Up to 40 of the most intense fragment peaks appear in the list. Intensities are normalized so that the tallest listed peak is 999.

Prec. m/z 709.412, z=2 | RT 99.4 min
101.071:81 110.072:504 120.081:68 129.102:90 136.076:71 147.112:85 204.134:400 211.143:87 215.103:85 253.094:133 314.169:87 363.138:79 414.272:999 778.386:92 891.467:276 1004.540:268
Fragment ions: 147.112 y1, 204.134 y2, 414.272 y4, 253.094 b2, 778.386 b7, 891.467 b8, 129.102 y1-H2O, 363.138 b3-H2O, 211.143 int(IP), 101.071 Imm-Q, 110.072 Imm-H
Proposed sequence: HDQIGQVLIPLGK
Probability correct: 99%
Mods: none; Bonds covered: 6 of 12; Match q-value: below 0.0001

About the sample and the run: Sample from Caenorhabditis elegans. The study asks how C. elegans encodes a learned salt concentration, and seeks neuronal targets of the kinase PKC-1. Neuron-specific proteins were biotinylated by pan-neuronal TurboID and enriched with streptavidin. Total and phosphopeptide profiles were then compared between pkc-1 loss-of-function mutants and worms expressing gain-of-function pkc-1 pan-neuronally, in triplicate. Sample conditions: material: whole animals, neuronal proteins labelled by TurboID; genotype: pan-neuronal pkc-1(A160E) gain of function; pan-neuronal TurboID; time: young adult; extract: streptavidin-enriched proteins, total peptides. Peptides were produced with trypsin as the protease. Peptides were fragmented with HCD and the spectra were recorded on Q Exactive HF.